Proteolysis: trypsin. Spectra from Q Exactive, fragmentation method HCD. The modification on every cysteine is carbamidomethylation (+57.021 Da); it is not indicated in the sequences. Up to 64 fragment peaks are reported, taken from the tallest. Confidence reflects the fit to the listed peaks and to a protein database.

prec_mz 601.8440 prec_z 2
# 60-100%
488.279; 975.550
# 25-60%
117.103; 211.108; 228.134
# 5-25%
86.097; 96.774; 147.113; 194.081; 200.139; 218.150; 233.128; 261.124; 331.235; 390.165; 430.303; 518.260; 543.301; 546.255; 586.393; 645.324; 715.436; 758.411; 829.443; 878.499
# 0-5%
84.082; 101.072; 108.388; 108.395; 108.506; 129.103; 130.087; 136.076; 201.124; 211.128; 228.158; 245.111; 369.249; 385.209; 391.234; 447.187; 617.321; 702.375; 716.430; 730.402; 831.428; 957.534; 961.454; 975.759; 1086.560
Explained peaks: 147.113 y1 +K | 218.150 y2 +A | 331.235 y3 +I | 430.303 y4 +V | 586.393 y6 +GV | 715.436 y7 +E | 878.499 y8 +Y | 975.550 y9 +P | 488.279 y9++ | 228.134 b2 +VQ | 129.103 y1-H2O | 130.087 y1-NH3 | 201.124 y2-NH3 | 957.534 y9-H2O | 543.301 y10-H2O++ | 211.108 b2-NH3 | 200.139 a2 | 233.128 PY-CO internal | 261.124 PY internal | 369.249 GVVI internal | 385.209 EGVV internal | 390.165 PYE internal | 447.187 PYEG internal | 546.255 PYEGV internal | 645.324 PYEGVV internal | 84.082 imm K-NH3 | 86.097 imm L/I | 101.072 imm Q | 136.076 imm Y
Suggested sequence: VQPYEGVVIAK
Reliability: very high
Lower-ranked matches: none close
Elemental formula: C56H91N13O16; Precursor mass error: +2.3 ppm; Share of listed intensity explained: 78%; Observed mass: 1201.673 Da; Order taken from the database: V1-Q2, G6-V7